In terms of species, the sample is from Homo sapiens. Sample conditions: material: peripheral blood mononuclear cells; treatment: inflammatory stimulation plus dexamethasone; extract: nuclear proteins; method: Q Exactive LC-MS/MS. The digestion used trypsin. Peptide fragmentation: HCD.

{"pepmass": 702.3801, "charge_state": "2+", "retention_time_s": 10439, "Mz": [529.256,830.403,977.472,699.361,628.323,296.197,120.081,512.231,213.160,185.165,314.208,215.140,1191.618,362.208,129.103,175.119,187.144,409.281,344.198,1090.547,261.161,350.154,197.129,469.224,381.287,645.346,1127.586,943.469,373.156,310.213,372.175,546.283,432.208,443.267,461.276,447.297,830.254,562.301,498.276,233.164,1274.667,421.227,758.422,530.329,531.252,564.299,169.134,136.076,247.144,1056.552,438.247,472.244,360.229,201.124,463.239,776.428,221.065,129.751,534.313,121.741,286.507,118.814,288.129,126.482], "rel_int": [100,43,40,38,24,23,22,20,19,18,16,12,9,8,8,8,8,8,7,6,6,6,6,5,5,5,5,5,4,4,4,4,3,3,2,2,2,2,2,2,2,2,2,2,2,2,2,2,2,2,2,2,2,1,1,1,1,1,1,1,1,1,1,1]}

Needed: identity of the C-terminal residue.
Arginine, R.

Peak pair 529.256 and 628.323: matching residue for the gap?
Observed 99.067, residue mass 99.068, matched to valine (V).

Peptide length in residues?
Residues: 12.

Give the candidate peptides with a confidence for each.
VLTLFMAVPPC(cam)R (prob. 99%)

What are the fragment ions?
[(175.119, "y1"), (529.256, "y4"), (628.323, "y5"), (699.361, "y6"), (830.403, "y7"), (977.472, "y8"), (1090.547, "y9"), (213.160, "b2"), (314.208, "b3"), (512.231, "y4-NH3"), (296.197, "b3-H2O"), (409.281, "b4-H2O"), (758.422, "b7-H2O"), (185.165, "a2"), (169.134, "internal VP-CO"), (187.144, "internal LT-CO"), (197.129, "internal VP"), (215.140, "internal LT"), (233.164, "internal LF-CO"), (261.161, "internal LF"), (344.198, "internal TLF-H2O"), (350.154, "internal FMA"), (362.208, "internal TLF"), (463.239, "internal LFMA"), (120.081, "immonium F")]

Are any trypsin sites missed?
None present.

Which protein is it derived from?
E3 ubiquitin-protein ligase TRIM22 (TRIM22, Q8IYM9), residues 431 to 442.

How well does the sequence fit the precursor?
Error -0.6 ppm vs. calculated m/z 702.3805.

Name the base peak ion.
Assignment for m/z 529.256: y4, i.e. the last 4 residues (PPCR), charge 1+.